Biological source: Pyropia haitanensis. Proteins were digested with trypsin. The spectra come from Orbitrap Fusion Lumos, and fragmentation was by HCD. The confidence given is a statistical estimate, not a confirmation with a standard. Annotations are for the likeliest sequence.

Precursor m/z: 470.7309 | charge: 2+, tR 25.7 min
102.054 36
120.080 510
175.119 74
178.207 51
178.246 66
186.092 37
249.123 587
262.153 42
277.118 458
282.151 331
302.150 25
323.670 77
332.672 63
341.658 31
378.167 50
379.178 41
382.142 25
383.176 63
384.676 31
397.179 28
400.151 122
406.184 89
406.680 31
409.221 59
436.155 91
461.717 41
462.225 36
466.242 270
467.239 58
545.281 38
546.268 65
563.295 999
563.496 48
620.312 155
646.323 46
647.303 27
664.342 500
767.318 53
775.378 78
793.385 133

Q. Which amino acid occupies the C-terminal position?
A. Arginine, symbol R.

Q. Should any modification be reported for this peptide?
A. No modifications to list.

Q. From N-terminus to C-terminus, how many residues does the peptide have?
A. Number of residues: 8.

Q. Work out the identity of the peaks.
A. 175.119 y1 | 262.153 y2 | 409.221 y3 | 466.242 y4 | 563.295 y5 | 282.151 y5^2 | 664.342 y6 | 332.672 y6^2 | 793.385 y7 | 277.118 b2 | 378.167 b3 | 545.281 y5-18 | 546.268 y5-17 | 323.670 y6-18^2 | 775.378 y7-18 | 249.123 a2 | 302.150 internal PGF | 102.054 immonium E | 120.080 immonium F

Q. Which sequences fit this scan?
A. FETPGFSR
Probability correct: 99%

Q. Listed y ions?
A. y1, y2, y3, y4, y5, y6 and y7.

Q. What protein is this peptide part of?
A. Heat shock protein 22 (HSP22, A0A096ZSN4), residues 62 to 69.

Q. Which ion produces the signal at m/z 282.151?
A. m/z 282.151: y5^2, the last 5 residues (PGFSR), charge 2+.

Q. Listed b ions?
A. b2 and b3.